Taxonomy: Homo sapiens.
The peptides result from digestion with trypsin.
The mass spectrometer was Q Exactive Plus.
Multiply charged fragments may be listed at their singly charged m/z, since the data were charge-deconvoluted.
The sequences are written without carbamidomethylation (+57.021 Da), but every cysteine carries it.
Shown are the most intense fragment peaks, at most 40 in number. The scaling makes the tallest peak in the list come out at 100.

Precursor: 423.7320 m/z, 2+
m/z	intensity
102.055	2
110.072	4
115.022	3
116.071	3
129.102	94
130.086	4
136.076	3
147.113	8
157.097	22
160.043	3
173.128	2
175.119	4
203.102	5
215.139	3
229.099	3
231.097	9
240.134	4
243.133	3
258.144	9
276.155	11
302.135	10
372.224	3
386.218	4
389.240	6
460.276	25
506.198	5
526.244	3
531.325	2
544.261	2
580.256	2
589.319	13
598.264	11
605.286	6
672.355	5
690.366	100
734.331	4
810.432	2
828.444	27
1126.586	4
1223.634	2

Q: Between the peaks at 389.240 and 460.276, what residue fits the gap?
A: The residue mass of alanine (A) is 71.037, which matches the gap of 71.036.

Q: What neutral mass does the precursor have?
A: With 1.00728 as the proton mass, (m/z − 1.00728) × 2 = 845.449 Da.

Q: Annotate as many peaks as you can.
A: 147.113 [y1], 276.155 [y2], 389.240 [y3], 460.276 [y4], 589.319 [y5], 690.366 [y6], 157.097 [b2], 258.144 [b3], 130.086 [y1-NH3], 672.355 [y6-H2O], 386.218 [y7-H2O++], 240.134 [b3-H2O], 129.102 [a2], 203.102 [int TE-CO], 215.139 [int IE-CO], 231.097 [int TE], 243.133 [int IE], 302.135 [int TEA], 102.055 [imm. E]

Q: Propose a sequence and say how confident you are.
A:
* GVTEAIEK	99%

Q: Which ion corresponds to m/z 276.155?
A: That's y2 at m/z 276.155, in other words the last 2 residues (EK), charge 1+.

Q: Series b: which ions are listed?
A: b2 and b3.